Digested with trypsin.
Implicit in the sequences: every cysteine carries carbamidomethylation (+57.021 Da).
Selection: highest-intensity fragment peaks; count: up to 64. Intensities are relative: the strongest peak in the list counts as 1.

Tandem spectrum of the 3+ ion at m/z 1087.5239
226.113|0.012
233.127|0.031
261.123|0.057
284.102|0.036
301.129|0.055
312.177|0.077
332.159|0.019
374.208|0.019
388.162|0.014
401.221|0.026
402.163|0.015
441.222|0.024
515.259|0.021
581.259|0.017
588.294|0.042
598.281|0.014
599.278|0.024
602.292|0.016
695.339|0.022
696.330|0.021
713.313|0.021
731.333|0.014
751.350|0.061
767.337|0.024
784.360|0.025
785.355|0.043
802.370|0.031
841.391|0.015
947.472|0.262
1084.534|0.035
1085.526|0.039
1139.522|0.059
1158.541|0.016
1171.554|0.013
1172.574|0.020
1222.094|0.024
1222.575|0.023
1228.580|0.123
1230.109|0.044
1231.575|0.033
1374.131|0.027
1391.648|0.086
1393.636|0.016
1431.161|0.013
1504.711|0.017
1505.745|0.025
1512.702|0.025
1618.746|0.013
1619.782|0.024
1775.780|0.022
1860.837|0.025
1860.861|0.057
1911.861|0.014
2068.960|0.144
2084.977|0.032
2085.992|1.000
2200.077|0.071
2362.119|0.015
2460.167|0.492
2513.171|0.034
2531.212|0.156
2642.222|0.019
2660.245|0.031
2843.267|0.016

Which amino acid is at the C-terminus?
It is arginine (R).

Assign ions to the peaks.
312.177 -> y2 +HR | 441.222 -> y3 +E | 588.294 -> y4 +F | 751.350 -> y5 +Y | 947.472 -> y7 +PV | 1084.534 -> y8 +H | 1171.554 -> y9 +S | 1228.580 -> y10 +G | 1391.648 -> y11 +Y | 696.330 -> y11(2+) | 1504.711 -> y12 +L | 1618.746 -> y13 +N | 1860.861 -> y15 +NQ | 2085.992 -> y17 +PQ | 2362.119 -> y19 +YI | 1230.109 -> y20(2+) +P | 401.221 -> b3 +TLW | 515.259 -> b4 +N | 602.292 -> b5 +S | 731.333 -> b6 +E | 802.370 -> b7 +A | 2068.960 -> y17-NH3 | 1172.574 -> y19-H2O(2+) | 2513.171 -> y21-NH3 | 2642.222 -> y22-NH3 | 2843.267 -> y24-NH3 | 713.313 -> b6-H2O | 784.360 -> b7-H2O | 785.355 -> b7-NH3 | 1158.541 -> b10-NH3 | 233.127 -> int PY-CO | 261.123 -> int PY | 301.129 -> int WN | 332.159 -> int APY | 374.208 -> int PYI | 388.162 -> int WNS | 402.163 -> int NSEA

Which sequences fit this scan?
* TLWNSEAPYIPQNQNLYGSHPVYFEHR, 99%

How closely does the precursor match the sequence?
Calculation gives m/z 1087.5231, hence an error of +0.7 ppm.

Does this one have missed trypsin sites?
No, none.